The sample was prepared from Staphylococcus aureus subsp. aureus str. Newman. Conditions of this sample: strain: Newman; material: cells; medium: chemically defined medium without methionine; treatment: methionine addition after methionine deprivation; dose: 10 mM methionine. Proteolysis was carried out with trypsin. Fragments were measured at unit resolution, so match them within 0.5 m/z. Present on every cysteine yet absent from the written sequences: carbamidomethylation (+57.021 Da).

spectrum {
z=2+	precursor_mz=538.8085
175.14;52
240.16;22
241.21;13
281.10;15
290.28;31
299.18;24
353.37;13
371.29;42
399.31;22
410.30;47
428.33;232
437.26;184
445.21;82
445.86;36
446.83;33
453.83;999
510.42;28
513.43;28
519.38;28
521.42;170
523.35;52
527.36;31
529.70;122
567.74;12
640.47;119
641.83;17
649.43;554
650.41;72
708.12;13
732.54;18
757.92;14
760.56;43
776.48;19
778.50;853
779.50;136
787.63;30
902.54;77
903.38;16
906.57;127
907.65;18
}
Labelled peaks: 175.14 y1; 290.28 y2; 299.18 b3; 410.30 b4-H2O; 428.33 b4; 437.26 y3; 453.83 y7^2; 510.42 y8^2; 513.43 a5; 519.38 y4-NH3; 523.35 b5-H2O; 529.70 p-H2O^2; 640.47 b6; 649.43 y5; 650.41 y5 iso1; 760.56 y6-H2O; 778.50 y6; 779.50 y6 iso1; 787.63 b7; 902.54 b8; 903.38 b8 iso1; 906.57 y7; 907.65 y7 iso1
Candidate: GIKEIVFDR
Confidence in the match: 99%
Other possibilities: nothing close
Molecular formula: C49H81N13O14
Precursor error: -0.1 ppm
Bond coverage: 7 of 8
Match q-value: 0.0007
Protein: Large ribosomal subunit protein uL18 (rplR, A6QJ76)
Taxon: Staphylococcus aureus
Neutral mass: 1075.602 Da
Order taken from the database: I5-V6